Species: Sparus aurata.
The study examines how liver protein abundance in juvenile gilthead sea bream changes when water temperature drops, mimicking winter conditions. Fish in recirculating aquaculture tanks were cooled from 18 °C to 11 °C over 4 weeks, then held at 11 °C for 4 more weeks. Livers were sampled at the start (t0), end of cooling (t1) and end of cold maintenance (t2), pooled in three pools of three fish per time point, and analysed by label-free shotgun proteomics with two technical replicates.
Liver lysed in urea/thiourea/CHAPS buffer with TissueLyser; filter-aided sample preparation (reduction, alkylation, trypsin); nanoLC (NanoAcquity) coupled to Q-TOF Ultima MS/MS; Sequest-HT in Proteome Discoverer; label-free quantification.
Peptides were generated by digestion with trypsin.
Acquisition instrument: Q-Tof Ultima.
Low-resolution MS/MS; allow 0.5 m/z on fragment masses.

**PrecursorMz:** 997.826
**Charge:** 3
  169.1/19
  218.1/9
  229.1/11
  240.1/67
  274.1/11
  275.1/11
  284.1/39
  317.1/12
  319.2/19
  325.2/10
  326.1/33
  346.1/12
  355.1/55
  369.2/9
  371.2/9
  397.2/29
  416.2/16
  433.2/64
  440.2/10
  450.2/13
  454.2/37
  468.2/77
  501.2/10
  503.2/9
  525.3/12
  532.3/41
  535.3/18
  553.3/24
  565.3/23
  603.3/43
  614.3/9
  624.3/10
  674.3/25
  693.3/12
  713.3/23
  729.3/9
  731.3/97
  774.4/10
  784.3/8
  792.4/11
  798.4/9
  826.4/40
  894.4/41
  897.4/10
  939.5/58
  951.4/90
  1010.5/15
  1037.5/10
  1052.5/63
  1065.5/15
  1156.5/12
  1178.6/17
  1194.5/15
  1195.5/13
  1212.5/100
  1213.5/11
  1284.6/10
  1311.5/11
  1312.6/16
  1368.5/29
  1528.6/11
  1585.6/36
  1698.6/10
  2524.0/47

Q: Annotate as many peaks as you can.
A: 218.1 [y2] | 229.1 [b2] | 319.2 [y3] | 326.1 [b3] | 369.2 [a4] | 397.2 [b4] | 416.2 [y4-NH3] | 433.2 [y4] | 440.2 [a5] | 450.2 [b5-H2O] | 468.2 [b5] | 532.3 [y5] | 565.3 [b6] | 603.3 [y6] | 674.3 [y7] | 713.3 [y8-H2O] | 731.3 [y8] | 784.3 [y16-H2O++] | 894.4 [y9] | 897.4 [y18-H2O++] | 951.4 [y10] | 1052.5 [y11] | 1194.5 [y12-H2O] | 1212.5 [y12] | 1213.5 [y12 iso1] | 1311.5 [y13] | 1368.5 [y14] | 1528.6 [y15] | 1585.6 [y16] | 1698.6 [y17] | 2524.0 [y24]

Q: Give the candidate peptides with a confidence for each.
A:
  IDPAAPLDKVC(+57.02)LLGC(+57.02)GVC(+57.02)TGYGAAVNTAK 0.99

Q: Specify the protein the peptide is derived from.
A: Alcohol dehydrogenase 1 (LOC115566466, A0A671WN04), residues 162 to 190.